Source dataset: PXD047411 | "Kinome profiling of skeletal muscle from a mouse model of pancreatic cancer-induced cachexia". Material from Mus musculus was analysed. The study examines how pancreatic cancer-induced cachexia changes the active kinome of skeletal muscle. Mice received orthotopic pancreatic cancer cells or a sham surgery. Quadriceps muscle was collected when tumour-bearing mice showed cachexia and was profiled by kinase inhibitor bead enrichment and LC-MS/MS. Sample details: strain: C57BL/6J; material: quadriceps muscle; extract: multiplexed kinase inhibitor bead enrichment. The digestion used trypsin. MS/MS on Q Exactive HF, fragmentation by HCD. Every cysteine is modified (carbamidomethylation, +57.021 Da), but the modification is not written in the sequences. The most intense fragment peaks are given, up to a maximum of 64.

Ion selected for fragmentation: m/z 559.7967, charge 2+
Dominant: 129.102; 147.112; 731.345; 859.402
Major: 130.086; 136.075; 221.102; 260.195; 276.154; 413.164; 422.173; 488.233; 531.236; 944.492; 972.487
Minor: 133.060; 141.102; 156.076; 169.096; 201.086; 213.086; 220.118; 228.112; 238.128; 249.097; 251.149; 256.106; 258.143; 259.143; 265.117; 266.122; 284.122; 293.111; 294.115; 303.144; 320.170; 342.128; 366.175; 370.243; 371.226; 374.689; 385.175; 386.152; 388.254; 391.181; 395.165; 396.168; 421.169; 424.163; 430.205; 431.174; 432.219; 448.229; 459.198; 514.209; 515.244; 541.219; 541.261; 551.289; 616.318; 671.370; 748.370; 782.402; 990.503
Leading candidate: YRQPADQLK 99%
Intensity explained: 49%
From protein: Nebulin (Neb, A0A571BF58)
Residues: 3900-3908
Protein's organism: Mus musculus
Stretches of unproven order: Y1-R2, P4-A5
Peak assignments: 129.102 = y_1-H2O; 130.086 = y_1-NH3; 136.075 = imm Y; 147.112 = y_1; 260.195 = y_2; 284.122 = int. PAD; 303.144 = b_2-NH3; 320.170 = b_2; 366.175 = b_6²⁺; 370.243 = y_3-H2O; 371.226 = y_3-NH3; 388.254 = y_3; 430.205 = b_7²⁺; 448.229 = b_3; 551.289 = precursor-NH3²⁺; 616.318 = b_5; 671.370 = y_6; 731.345 = b_6; 782.402 = y_7-NH3; 859.402 = b_7; 944.492 = a_8; 972.487 = b_8